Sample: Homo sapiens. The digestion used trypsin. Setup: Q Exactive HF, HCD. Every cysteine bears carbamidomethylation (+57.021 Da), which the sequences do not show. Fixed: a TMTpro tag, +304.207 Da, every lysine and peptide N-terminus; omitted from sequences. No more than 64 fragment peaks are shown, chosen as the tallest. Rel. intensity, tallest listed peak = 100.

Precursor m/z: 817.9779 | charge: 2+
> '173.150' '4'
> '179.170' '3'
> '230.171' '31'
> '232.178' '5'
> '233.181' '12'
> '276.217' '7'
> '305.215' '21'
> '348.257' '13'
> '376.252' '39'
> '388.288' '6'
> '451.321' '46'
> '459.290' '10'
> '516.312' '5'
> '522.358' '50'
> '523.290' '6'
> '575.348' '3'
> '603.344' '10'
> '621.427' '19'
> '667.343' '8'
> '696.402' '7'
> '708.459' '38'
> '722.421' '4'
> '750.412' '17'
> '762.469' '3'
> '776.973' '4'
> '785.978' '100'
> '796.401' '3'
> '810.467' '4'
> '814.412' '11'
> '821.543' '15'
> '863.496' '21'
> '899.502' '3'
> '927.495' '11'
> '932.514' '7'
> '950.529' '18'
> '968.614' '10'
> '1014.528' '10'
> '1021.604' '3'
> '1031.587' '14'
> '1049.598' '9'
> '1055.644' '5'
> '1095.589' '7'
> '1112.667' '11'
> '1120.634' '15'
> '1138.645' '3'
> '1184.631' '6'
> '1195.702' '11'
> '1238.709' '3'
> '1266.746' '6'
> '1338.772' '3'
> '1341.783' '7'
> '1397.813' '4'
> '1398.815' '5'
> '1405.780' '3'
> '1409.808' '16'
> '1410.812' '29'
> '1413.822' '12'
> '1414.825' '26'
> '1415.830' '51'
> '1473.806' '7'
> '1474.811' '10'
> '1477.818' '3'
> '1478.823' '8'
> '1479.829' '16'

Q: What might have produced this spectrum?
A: AM[+15.9949]GSFLSVAK - 99%

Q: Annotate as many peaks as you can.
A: 305.22 whole tag; 348.26 a1; 376.25 b1; 451.32 y1; 459.29 b2-CH4SO; 516.31 b3-CH4SO; 522.36 y2; 523.29 b2; 603.34 b4-CH4SO; 621.43 y3; 667.34 b4; 708.46 y4; 750.41 b5-CH4SO; 785.98 precursor-CH4SO²⁺; 796.40 b5-H2O; 814.41 b5; 821.54 y5; 863.50 b6-CH4SO; 899.50 a6; 927.50 b6; 950.53 b7-CH4SO; 968.61 y6; 1014.53 b7; 1049.60 b8-CH4SO; 1055.64 y7; 1095.59 b8-H2O; 1112.67 y8; 1120.63 b9-CH4SO; 1184.63 b9; 1195.70 y9-CH4SO

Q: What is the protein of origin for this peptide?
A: Cytosol aminopeptidase (LAP3, P28838), residues 244 to 253.

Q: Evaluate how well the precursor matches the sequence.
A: With a calculated m/z of 817.9752, the error comes to +3.3 ppm.

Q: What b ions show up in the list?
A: b1, b2, b4, b5, b6, b7 and b9.

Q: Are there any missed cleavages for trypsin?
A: Count: 0.